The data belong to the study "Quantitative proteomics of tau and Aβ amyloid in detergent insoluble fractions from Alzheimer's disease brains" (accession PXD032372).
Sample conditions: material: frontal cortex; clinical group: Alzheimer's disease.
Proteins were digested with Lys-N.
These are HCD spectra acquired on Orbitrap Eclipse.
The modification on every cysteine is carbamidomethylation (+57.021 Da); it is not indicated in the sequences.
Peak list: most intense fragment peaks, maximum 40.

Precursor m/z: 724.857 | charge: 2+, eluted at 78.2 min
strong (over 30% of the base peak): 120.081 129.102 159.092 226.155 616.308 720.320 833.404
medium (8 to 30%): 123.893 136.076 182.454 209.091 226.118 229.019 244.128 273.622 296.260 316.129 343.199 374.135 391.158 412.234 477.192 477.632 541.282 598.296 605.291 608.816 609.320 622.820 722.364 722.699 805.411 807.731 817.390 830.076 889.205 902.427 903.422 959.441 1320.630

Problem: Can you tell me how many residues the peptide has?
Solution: 12 residues in total.

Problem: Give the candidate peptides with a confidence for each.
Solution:
  KDVFDDIPKWEG (secure, 99%)

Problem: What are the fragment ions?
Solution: y5 at 616.308, internal-PK at 226.155, b7 at 833.404, imm W at 159.092, b6 at 720.320, imm F at 120.081, b2 at 244.128, internal-WE at 316.129, y3 at 391.158, b3 at 343.199, internal-PKW at 412.234, y8 at 959.441, b10(2+) at 622.820, y11 at 1320.630, b2-H2O at 226.118, a7 at 805.411, b5 at 605.291, y5-H2O at 598.296

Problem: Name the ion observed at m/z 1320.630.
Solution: The ion at m/z 1320.630 is y11, corresponding to the last 11 residues (DVFDDIPKWEG), charge 1+.

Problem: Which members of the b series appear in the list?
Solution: b2, b3, b5, b6, b7 and b10.